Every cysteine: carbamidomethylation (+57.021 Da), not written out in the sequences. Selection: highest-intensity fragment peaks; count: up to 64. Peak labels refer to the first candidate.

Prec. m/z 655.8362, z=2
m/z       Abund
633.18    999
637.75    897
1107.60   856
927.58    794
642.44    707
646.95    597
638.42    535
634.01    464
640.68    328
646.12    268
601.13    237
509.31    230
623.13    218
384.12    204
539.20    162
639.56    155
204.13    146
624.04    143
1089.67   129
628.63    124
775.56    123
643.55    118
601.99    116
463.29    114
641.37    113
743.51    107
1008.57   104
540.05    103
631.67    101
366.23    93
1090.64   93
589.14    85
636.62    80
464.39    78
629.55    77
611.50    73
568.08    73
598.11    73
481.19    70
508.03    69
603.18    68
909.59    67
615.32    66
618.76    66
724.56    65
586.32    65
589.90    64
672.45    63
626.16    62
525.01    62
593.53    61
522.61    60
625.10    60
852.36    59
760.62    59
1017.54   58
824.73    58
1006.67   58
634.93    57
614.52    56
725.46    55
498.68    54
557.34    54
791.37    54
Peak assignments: 204.13 y2 | 366.23 b4-H2O | 384.12 b4 | 463.29 b5-H2O | 481.19 b5 | 508.03 y10^2 | 641.37 a7 | 642.44 y6 | 643.55 y6 M+1 | 646.95 prec-H2O^2 | 743.51 y7 | 909.59 y9-H2O | 927.58 y9 | 1008.57 b10 | 1107.60 b11
Proposed peptide: (pyro)-QANSPSTPELVGK [99%]
Molecular formula: C56H91N15O21
Precursor error: +4.9 ppm
Cleavages seen: 7 of 12
Source protein: Serine/threonine-protein kinase PknB (pknB, P9WI81)
Position in protein: 454-466
Taxon: Mycobacterium tuberculosis
Stretches of unproven order: Q1-N3, P8-L10, G12-K13

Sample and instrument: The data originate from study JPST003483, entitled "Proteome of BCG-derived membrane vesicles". In terms of species, the sample is from Mycobacterium tuberculosis variant bovis BCG. Sample conditions: strain: BCG; material: membrane vesicles; extract: SDS-PAGE in-gel tryptic digest. Cleaved with trypsin. Instrument used: LTQ Orbitrap Velos Pro. Low-resolution MS/MS; allow 0.5 m/z on fragment masses.